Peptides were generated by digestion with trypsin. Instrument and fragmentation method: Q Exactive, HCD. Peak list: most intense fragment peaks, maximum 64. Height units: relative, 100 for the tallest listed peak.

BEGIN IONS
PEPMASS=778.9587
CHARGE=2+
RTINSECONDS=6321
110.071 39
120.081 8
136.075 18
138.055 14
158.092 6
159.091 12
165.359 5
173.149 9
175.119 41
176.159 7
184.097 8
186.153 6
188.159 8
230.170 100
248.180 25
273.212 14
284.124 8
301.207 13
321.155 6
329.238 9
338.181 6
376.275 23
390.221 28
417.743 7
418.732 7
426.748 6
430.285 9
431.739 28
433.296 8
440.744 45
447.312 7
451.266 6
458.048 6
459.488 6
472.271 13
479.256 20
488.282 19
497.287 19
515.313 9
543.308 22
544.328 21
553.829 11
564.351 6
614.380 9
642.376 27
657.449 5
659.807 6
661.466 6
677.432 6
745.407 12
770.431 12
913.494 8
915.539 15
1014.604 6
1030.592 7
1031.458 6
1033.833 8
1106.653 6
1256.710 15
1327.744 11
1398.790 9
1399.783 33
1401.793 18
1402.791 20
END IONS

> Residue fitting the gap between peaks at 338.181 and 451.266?
The gap equals 113.085 and corresponds to leucine or isoleucine (L/I), which has a residue mass of 113.084.

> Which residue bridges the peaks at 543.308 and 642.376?
Taking the difference yields 99.068, in agreement with valine (V), residue mass 99.068.

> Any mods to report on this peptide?
Yes, as follows: a TMT 6/10/11-plex tag on the N-terminus.

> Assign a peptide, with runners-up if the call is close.
1) [TMT6plex]-AGNAVHTLLLYR: high

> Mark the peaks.
imm. H (110.071) | imm. Y (136.075) | y1-NH3 (158.092) | y1 (175.119) | whole tag (230.170) | a1 (273.212) | b1 (301.207) | y2-NH3 (321.155) | y2 (338.181) | b6++ (390.221) | b7-H2O++ (431.739) | b7++ (440.744) | y3 (451.266) | b3 (472.271) | b8-H2O++ (488.282) | b8++ (497.287) | a4 (515.313) | b4 (543.308) | b9++ (553.829) | y4 (564.351) | a5 (614.380) | b5 (642.376) | y5 (677.432) | y7 (915.539) | y8 (1014.604) | b9 (1106.653) | y11 (1256.710)